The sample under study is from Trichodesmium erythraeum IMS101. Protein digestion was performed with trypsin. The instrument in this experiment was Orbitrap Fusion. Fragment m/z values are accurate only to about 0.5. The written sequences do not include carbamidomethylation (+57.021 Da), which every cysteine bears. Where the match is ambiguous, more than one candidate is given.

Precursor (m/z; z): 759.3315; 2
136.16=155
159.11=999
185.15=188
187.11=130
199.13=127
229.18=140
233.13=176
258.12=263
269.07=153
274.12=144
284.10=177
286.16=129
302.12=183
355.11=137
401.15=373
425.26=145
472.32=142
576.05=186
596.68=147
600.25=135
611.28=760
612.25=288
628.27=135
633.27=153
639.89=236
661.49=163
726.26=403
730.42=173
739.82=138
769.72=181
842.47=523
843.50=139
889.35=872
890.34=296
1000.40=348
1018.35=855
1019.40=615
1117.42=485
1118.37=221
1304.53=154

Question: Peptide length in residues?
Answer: Residues: 12.

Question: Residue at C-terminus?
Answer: Arginine, symbol R.

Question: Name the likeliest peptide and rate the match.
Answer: VDWVEYDGEYSR (99%)

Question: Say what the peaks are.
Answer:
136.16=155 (Y immonium)
159.11=999 (W immonium)
185.15=188 (?)
187.11=130 (a2)
199.13=127 (?)
229.18=140 (?)
233.13=176 (?)
258.12=263 (?)
269.07=153 (?)
274.12=144 (?)
284.10=177 (?)
286.16=129 (?)
302.12=183 (?)
355.11=137 (?)
401.15=373 (b3)
425.26=145 (y3)
472.32=142 (?)
576.05=186 (?)
596.68=147 (?)
600.25=135 (?)
611.28=760 (y5)
612.25=288 (y5 iso1)
628.27=135 (?)
633.27=153 (?)
639.89=236 (?)
661.49=163 (?)
726.26=403 (y6)
730.42=173 (?)
739.82=138 (?)
769.72=181 (?)
842.47=523 (?)
843.50=139 (?)
889.35=872 (y7)
890.34=296 (y7 iso1)
1000.40=348 (?)
1018.35=855 (y8)
1019.40=615 (y8 iso1)
1117.42=485 (y9)
1118.37=221 (y9 iso1)
1304.53=154 (?)

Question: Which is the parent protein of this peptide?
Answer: Beta-ketoacyl synthase (Tery_3821, Q10Y09), residues 875 to 886.